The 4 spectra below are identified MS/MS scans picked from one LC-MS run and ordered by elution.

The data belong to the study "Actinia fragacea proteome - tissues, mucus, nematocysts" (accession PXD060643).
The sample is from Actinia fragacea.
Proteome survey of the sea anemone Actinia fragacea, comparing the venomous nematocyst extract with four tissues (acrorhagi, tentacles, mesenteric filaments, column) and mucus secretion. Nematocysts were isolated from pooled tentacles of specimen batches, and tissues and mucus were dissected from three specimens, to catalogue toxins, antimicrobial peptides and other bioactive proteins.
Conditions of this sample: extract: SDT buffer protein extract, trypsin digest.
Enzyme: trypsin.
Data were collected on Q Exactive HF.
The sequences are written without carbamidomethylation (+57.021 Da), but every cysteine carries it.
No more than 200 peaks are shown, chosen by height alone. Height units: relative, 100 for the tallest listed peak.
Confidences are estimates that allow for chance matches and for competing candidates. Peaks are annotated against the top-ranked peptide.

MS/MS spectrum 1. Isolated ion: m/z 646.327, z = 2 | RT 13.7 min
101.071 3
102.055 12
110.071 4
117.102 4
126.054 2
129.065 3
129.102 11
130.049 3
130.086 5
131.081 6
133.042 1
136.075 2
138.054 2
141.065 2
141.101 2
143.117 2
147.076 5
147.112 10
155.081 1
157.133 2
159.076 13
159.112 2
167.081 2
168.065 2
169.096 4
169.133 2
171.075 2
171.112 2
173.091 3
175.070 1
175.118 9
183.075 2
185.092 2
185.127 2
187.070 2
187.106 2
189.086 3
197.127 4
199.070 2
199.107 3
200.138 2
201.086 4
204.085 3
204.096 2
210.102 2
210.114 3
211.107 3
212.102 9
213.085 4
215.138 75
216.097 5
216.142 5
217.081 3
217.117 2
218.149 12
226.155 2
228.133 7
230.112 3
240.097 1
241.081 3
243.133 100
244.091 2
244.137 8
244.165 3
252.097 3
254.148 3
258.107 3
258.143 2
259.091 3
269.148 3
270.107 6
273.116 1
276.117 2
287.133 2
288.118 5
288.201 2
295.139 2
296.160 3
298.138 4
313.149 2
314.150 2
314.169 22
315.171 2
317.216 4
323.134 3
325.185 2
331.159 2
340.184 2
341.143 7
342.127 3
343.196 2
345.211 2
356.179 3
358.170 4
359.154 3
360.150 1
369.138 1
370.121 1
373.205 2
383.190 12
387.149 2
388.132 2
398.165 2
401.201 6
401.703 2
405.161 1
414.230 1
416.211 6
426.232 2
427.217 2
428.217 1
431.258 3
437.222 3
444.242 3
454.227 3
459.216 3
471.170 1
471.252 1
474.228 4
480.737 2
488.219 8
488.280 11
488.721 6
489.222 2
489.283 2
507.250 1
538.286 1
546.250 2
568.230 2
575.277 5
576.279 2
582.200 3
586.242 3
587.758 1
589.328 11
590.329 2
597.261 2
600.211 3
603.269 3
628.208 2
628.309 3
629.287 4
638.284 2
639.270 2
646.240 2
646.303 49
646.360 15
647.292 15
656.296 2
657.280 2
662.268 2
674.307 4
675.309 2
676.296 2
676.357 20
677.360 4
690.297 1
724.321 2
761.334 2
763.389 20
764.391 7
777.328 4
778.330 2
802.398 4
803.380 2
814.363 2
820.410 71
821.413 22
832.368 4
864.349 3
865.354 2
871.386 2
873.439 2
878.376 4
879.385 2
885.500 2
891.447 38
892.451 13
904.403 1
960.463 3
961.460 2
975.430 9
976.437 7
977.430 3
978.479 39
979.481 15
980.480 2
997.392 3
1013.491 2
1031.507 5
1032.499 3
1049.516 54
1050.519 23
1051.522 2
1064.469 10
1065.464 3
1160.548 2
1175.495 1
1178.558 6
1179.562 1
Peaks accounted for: 147.112 (y1), 218.149 (y2), 317.216 (y3), 431.258 (y4), 488.280 (y5), 589.328 (y6), 676.357 (y7), 763.389 (y8), 820.410 (y9), 891.447 (y10), 978.479 (y11), 1049.516 (y12), 1178.558 (y13), 243.133 (b2), 314.169 (b3), 401.201 (b4), 975.430 (b11), 129.102 (y1-H2O), 130.086 (y1-NH3), 200.138 (y2-H2O), 414.230 (y4-NH3), 471.252 (y5-NH3), 802.398 (y9-H2O), 803.380 (y9-NH3), 873.439 (y10-H2O), 437.222 (y10-H2O++), 960.463 (y11-H2O), 480.737 (y11-H2O++), 1031.507 (y12-H2O), 1160.548 (y13-H2O), 296.160 (b3-H2O), 383.190 (b4-H2O), 454.227 (b5-H2O), 215.138 (a2), 373.205 (a4), 101.071 (internal AG-CO), 129.065 (internal AG), 131.081 (internal AS-CO), 141.065 (internal AS-H2O), 143.117 (internal VA-CO), 147.076 (internal SS-CO), 159.076 (internal AS), 171.075 (internal ST-H2O), 171.112 (internal VA), 173.091 (internal EA-CO), 175.070 (internal SS), 183.075 (internal EA-H2O), 189.086 (internal ST), 201.086 (internal EA), 212.102 (internal ASA-H2O), 216.097 (internal SAG), 230.112 (internal ASA), 258.107 (internal SST-H2O), 270.107 (internal EAS-H2O), 273.116 (internal TGN), 276.117 (internal SST), 287.133 (internal ASAG), 288.118 (internal EAS), 359.154 (internal EASA), 360.150 (internal STGN), 102.055 (immonium E), 216.142 (a2 13C), 244.137 (b2 13C), 315.171 (b3 13C), 489.283 (y5 13C), 590.329 (y6 13C), 677.360 (y7 13C), 764.391 (y8 13C), 821.413 (y9 13C), 892.451 (y10 13C), 961.460 (y11-H2O 13C), 976.437 (b11 13C), 979.481 (y11 13C), 980.480 (y11 13C2), 1050.519 (y12 13C), 1051.522 (y12 13C2), 1179.562 (y13 13C)
Candidate: LEASAGSSTGNVAK
Estimated confidence: 99%
Modifications: none
Elemental formula: C52H90N16O22
Bond coverage: 13 of 13

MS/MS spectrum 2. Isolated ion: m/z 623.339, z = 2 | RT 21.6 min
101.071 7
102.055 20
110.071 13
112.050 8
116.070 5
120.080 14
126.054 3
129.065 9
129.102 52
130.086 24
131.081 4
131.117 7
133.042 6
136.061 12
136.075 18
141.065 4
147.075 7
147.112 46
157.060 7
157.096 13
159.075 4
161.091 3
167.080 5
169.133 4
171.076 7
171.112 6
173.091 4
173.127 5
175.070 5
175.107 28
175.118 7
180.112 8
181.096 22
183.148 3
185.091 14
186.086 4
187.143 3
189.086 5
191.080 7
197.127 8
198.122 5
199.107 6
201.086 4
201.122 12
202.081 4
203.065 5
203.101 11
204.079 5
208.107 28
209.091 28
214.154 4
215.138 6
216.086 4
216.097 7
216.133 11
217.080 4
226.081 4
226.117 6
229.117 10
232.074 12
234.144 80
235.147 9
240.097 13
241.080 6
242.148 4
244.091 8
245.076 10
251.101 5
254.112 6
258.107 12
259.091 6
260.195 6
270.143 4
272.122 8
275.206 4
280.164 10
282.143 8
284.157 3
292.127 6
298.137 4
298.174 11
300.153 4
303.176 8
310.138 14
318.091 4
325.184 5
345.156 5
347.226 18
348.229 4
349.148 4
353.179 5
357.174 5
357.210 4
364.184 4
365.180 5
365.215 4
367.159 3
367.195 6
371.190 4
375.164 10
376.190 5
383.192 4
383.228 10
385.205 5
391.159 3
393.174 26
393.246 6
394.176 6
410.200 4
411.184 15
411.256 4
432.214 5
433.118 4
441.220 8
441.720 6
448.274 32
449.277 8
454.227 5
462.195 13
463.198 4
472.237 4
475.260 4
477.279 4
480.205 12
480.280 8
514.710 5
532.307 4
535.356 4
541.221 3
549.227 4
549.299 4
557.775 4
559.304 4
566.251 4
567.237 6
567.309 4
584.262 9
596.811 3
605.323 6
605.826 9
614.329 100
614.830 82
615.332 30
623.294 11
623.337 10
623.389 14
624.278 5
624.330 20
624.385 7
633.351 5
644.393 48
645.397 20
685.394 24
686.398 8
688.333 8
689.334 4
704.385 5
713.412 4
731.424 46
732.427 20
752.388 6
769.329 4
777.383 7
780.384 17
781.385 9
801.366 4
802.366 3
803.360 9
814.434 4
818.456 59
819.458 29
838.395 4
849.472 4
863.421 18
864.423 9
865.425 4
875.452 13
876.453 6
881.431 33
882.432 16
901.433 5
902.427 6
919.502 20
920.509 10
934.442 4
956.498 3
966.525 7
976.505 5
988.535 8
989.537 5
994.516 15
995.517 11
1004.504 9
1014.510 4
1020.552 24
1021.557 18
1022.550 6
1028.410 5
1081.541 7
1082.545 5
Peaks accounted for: 147.112 (y1), 234.144 (y2), 347.226 (y3), 448.274 (y4), 644.393 (y6), 731.424 (y7), 818.456 (y8), 919.502 (y9), 1020.552 (y10), 559.304 (y11++), 226.117 (b2), 129.102 (y1-H2O), 130.086 (y1-NH3), 216.133 (y2-H2O), 713.412 (y7-H2O), 357.210 (y7-H2O++), 208.107 (b2-H2O), 209.091 (b2-NH3), 310.138 (b3-NH3), 410.200 (b4-H2O), 411.184 (b4-NH3), 584.262 (b6-H2O), 780.384 (b8-H2O), 881.431 (b9-H2O), 994.516 (b10-H2O), 1081.541 (b11-H2O), 101.071 (a1), 198.122 (a2), 614.329 (precursor-H2O++), 623.337 (precursor++), 147.075 (internal SS-CO), 157.060 (internal SS-H2O), 157.096 (internal SP-CO), 161.091 (internal TS-CO), 167.080 (internal SP-H2O), 169.133 (internal PV-CO), 171.076 (internal TS-H2O), 171.112 (internal PT-CO), 173.127 (internal VT-CO), 175.070 (internal SS), 175.107 (internal TT-CO), 181.096 (internal PT-H2O), 185.091 (internal SP), 187.143 (internal TI-CO), 189.086 (internal TS), 197.127 (internal PV), 199.107 (internal PT), 201.122 (internal VT), 203.101 (internal TT), 215.138 (internal TI), 254.112 (internal SSP-H2O), 272.122 (internal SSP), 280.164 (internal PVT-H2O), 282.143 (internal PTT-H2O), 284.157 (internal SPV), 298.174 (internal PVT), 300.153 (internal PTT), 371.190 (internal SSPV), 385.205 (internal SPVT), 411.256 (internal PVTI), 235.147 (y2 13C), 348.229 (y3 13C), 449.277 (y4 13C), 614.830 (precursor-H2O++ 13C), 615.332 (precursor-H2O++ 13C2), 645.397 (y6 13C), 732.427 (y7 13C), 781.385 (b8-H2O 13C), 819.458 (y8 13C), 882.432 (b9-H2O 13C), 920.509 (y9 13C), 995.517 (b10-H2O 13C), 1021.557 (y10 13C), 1082.545 (b11-H2O 13C)
Candidate: QPTTSSPVTISK
Estimated confidence: 99%
Modifications: none
Elemental formula: C53H92N14O20
Bond coverage: 10 of 11

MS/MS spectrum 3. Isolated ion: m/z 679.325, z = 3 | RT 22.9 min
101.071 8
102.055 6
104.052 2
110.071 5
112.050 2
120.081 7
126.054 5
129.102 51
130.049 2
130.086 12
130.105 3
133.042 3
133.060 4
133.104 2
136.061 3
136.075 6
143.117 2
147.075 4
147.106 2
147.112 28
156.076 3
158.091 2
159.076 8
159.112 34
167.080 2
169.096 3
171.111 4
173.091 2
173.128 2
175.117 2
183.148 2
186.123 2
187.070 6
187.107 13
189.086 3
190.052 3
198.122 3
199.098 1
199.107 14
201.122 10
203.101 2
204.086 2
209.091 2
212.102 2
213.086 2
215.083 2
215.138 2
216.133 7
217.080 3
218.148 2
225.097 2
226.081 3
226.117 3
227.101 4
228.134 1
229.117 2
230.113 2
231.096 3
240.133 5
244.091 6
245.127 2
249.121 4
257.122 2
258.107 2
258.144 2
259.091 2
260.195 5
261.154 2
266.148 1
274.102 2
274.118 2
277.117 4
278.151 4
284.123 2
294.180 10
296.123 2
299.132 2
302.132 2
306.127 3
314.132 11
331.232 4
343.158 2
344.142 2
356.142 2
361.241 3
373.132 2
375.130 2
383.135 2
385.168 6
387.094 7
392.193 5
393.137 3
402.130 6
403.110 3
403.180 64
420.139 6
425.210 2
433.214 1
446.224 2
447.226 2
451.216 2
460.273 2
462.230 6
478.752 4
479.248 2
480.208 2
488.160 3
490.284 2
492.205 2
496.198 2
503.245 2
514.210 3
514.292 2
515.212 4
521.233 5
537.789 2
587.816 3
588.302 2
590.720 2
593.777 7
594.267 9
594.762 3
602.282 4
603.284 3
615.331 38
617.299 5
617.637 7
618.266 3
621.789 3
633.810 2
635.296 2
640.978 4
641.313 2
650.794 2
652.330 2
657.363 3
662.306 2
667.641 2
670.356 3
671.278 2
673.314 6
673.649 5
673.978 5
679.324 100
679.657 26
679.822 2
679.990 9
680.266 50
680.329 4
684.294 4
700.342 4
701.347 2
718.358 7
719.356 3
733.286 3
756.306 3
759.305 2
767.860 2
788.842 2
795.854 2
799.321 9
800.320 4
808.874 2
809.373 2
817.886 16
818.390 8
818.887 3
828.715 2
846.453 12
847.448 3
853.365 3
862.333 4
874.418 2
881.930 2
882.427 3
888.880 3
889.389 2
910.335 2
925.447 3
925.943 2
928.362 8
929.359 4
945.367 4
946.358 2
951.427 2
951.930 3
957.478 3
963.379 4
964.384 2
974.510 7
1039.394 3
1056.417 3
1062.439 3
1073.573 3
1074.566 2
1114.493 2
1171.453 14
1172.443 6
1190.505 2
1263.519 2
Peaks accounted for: 147.112 (y1), 260.195 (y2), 331.232 (y3), 460.273 (y4), 718.358 (y6), 846.453 (y7), 974.510 (y8), 1073.573 (y9), 587.816 (y10++), 652.330 (y11++), 817.886 (y14++), 881.930 (y15++), 925.447 (y16++), 617.299 (y16+++), 640.978 (y17+++), 187.070 (b2), 274.102 (b3), 503.245 (b5), 618.266 (b6), 733.286 (b7), 862.333 (b8), 963.379 (b9), 1062.439 (b10), 1190.505 (b11), 788.842 (b14++), 853.365 (b15++), 888.880 (b16++), 129.102 (y1-H2O), 130.086 (y1-NH3), 700.342 (y6-H2O), 957.478 (y8-NH3), 478.752 (y8-H2O++), 808.874 (y14-H2O++), 385.168 (b4-NH3), 945.367 (b9-H2O), 946.358 (b9-NH3), 650.794 (b12-H2O++), 159.076 (a2), 673.314 (precursor-H2O+++), 679.324 (precursor+++), 101.071 (immonium Q), 102.055 (immonium E), 130.105 (y1-H2O 13C), 617.637 (y16+++ 13C), 641.313 (y17+++ 13C), 673.649 (precursor-H2O+++ 13C), 673.978 (precursor-H2O+++ 13C2), 679.657 (precursor+++ 13C), 679.990 (precursor+++ 13C2), 680.329 (precursor+++ 13C3), 701.347 (y6-H2O 13C), 719.356 (y6 13C), 809.373 (y14-H2O++ 13C), 818.390 (y14++ 13C), 818.887 (y14++ 13C2), 882.427 (y15++ 13C), 889.389 (b16++ 13C), 925.943 (y16++ 13C), 964.384 (b9 13C)
Candidate: DASKTDDETVQKEEEAIK
Estimated confidence: 99%
Modifications: none
Elemental formula: C83H138N22O37
Bond coverage: 16 of 17

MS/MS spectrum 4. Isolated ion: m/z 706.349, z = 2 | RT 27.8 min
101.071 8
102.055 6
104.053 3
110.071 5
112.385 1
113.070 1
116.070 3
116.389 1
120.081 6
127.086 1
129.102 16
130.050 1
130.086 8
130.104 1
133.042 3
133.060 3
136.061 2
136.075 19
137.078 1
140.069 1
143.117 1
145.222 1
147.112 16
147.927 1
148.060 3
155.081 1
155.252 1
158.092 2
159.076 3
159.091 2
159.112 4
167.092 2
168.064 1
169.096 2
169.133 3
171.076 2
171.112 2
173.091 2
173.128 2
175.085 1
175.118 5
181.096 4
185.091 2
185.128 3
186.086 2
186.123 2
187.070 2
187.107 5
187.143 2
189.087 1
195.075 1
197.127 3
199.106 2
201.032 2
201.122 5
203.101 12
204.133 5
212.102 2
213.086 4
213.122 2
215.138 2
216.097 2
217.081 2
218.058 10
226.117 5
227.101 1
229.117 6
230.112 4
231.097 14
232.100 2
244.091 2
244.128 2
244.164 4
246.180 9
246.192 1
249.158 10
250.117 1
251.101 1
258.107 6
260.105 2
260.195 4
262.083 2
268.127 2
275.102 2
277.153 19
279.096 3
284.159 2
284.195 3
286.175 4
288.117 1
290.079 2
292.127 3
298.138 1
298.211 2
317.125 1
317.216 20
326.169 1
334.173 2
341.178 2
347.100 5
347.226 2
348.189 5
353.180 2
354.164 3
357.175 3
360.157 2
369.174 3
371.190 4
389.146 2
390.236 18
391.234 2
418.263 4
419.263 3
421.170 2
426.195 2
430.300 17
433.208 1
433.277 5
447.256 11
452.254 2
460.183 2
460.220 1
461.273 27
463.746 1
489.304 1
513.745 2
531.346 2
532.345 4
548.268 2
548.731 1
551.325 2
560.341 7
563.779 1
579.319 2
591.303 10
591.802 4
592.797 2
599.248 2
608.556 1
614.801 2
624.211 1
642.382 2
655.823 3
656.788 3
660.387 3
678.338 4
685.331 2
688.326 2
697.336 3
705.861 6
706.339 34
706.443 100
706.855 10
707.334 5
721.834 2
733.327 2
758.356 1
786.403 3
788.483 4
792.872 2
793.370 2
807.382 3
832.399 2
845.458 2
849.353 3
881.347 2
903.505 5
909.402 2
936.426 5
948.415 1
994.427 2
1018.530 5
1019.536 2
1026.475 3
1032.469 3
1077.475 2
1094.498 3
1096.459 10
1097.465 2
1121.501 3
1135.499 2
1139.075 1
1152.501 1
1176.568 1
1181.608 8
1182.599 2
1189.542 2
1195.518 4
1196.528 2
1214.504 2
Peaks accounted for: 147.112 (y1), 260.195 (y2), 347.226 (y3), 418.263 (y4), 531.346 (y5), 660.387 (y6), 788.483 (y7), 903.505 (y8), 452.254 (y8++), 1018.530 (y9), 1181.608 (y10), 591.303 (y10++), 655.823 (y11++), 231.097 (b2), 624.211 (b5), 881.347 (b7), 994.427 (b8), 1152.501 (b10), 129.102 (y1-H2O), 130.086 (y1-NH3), 642.382 (y6-H2O), 213.086 (b2-H2O), 203.101 (a2), 697.336 (precursor-H2O++), 102.055 (immonium E), 136.075 (immonium Y), 130.104 (y1-H2O 13C), 137.078 (immonium Y 13C), 232.100 (b2 13C), 591.802 (y10++ 13C), 1019.536 (y9 13C)
Candidate: TEYDDKEIASLK
Estimated confidence: 99%
Modifications: none
Elemental formula: C61H98N14O24
Bond coverage: 11 of 11